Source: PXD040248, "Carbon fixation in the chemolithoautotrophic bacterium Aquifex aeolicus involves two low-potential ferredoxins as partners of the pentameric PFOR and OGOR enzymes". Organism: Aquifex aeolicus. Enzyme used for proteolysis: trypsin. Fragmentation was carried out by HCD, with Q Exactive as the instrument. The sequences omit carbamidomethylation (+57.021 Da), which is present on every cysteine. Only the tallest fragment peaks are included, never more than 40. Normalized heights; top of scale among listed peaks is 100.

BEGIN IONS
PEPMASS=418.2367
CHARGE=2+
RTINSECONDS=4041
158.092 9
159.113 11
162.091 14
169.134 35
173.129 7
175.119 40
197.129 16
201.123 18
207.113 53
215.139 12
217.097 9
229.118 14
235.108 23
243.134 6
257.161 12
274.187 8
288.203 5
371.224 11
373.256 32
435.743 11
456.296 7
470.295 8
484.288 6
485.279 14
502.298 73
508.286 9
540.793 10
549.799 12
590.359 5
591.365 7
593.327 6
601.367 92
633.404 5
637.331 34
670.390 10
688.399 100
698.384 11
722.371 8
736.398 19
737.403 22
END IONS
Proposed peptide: FSVEVVR - 99%
Mods: none
Formula: C38H62N10O11
Calculated mass: 834.4600 Da
Mass error: -1.3 ppm
Matched intensity: 62%
Peak annotations: 688.399 y6 | 601.367 y5 | 502.298 y4 | 207.113 a2 | 175.119 y1 | 373.256 y3 | 235.108 b2 | 201.123 internal VE-CO | 229.118 internal VE | 257.161 y2-NH3 | 670.390 y6-H2O | 217.097 b2-H2O | 158.092 y1-NH3 | 274.187 y2 | 484.288 y4-H2O